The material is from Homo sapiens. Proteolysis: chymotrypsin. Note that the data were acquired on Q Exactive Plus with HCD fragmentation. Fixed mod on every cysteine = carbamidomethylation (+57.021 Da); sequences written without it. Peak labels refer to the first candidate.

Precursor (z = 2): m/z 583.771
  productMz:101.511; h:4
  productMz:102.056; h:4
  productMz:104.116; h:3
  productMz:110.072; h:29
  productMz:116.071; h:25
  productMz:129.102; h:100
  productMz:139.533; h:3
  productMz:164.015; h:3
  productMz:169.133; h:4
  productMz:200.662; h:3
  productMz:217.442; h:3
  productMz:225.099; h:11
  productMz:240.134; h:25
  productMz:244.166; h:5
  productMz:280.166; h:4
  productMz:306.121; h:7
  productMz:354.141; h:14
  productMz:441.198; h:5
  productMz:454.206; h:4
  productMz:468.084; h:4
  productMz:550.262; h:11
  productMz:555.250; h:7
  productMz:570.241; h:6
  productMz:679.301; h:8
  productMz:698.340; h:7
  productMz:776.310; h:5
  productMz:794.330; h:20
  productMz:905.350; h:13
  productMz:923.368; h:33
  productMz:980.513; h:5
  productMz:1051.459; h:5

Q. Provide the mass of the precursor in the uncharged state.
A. The calculation (m/z − 1.00728) × 2 returns 1165.527 Da.

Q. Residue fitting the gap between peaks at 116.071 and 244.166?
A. The spacing comes out at 128.095. That corresponds to lysine (K), residue mass 128.095.

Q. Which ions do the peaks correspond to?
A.
| m/z | ion |
|---|---|
| 923.37 | b8 |
| 110.07 | H immonium |
| 116.07 | y1 |
| 794.33 | b7 |
| 354.14 | b3 |
| 225.10 | b2 |
| 550.26 | b5 |
| 679.30 | b6 |
| 698.34 | y6-H2O |
| 570.24 | int PVEDE |
| 244.17 | y2 |
| 1051.46 | b9 |
| 441.20 | int PVED |
| 102.06 | E immonium |

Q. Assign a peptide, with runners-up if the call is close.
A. HSEPVEDEKP
Assignment confidence: 0.99
Other contenders: none found

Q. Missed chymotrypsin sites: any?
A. No missed sites.